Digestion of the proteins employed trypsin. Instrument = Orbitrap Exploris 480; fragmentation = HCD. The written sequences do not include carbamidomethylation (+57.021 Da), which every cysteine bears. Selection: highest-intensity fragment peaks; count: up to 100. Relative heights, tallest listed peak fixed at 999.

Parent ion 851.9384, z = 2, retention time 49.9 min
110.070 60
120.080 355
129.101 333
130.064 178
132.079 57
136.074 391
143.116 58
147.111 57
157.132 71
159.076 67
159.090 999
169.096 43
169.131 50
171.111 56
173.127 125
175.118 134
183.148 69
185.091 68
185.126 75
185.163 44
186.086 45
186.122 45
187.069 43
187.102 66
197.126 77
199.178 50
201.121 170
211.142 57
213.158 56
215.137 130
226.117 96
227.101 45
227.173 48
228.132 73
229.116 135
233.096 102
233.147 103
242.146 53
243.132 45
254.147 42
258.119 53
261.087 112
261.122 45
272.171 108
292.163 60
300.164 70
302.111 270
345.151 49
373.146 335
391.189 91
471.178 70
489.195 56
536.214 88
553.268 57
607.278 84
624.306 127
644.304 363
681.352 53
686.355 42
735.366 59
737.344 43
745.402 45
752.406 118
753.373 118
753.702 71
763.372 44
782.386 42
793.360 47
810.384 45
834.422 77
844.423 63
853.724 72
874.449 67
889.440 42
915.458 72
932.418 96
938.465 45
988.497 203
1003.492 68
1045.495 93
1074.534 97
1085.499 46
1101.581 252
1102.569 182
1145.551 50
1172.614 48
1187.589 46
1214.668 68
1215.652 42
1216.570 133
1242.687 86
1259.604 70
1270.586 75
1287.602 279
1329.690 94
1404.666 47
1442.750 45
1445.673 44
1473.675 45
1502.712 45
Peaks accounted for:
mz,ion
175.118,y1
233.096,a2
261.087,b2
391.189,y3
489.195,b4
874.449,y7
988.497,y8
1101.581,y9
1214.668,y10
1329.690,y11
Best hit: EMLDILNEQLISER
Confidence in the match: high
Formula: C72H123N19O26S | Backbone bonds with an ion: 8 of 13 | Neutral mass: 1701.862 Da | Specificity: one end was not made by the enzyme | Residues whose order the peaks leave open: E1-M2, E8-I11, S12-E13